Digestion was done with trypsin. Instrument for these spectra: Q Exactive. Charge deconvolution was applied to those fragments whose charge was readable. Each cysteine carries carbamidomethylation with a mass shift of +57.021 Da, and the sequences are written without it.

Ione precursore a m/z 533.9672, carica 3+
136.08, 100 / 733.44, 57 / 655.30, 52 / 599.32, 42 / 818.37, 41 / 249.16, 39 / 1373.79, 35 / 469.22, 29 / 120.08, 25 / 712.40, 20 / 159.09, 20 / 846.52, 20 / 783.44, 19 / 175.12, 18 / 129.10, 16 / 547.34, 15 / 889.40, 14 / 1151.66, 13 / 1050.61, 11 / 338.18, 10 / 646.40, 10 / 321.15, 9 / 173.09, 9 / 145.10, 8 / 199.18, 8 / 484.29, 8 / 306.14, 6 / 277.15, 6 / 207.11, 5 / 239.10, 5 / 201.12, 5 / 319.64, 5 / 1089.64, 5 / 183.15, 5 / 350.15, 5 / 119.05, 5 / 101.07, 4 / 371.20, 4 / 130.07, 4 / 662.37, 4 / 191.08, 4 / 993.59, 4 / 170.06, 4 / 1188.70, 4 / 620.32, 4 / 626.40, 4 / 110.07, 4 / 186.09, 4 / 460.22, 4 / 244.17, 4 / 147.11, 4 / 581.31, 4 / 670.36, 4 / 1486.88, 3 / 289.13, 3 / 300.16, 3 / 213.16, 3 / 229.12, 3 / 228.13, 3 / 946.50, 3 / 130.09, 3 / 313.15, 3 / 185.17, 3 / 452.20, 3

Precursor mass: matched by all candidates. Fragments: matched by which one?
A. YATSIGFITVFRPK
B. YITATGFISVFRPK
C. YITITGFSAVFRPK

Choice B (YITATGFISVFRPK).

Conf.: 0.99
Matched peaks:
  120.08 immonium F
  129.10 y(1)-H2O+
  130.09 y(1)-NH3+
  136.08 immonium Y
  147.11 y(1)+
  244.17 y(2)+
  249.16 a(2)+
  277.15 b(2)+
  306.14 internal-TGF
  547.34 y(4)+
  646.40 y(5)+
  662.37 y(12)++
  670.36 b(12)-NH3++
  733.44 y(6)+
  846.52 y(7)+
  993.59 y(8)+
  1050.61 y(9)+
  1151.66 y(10)+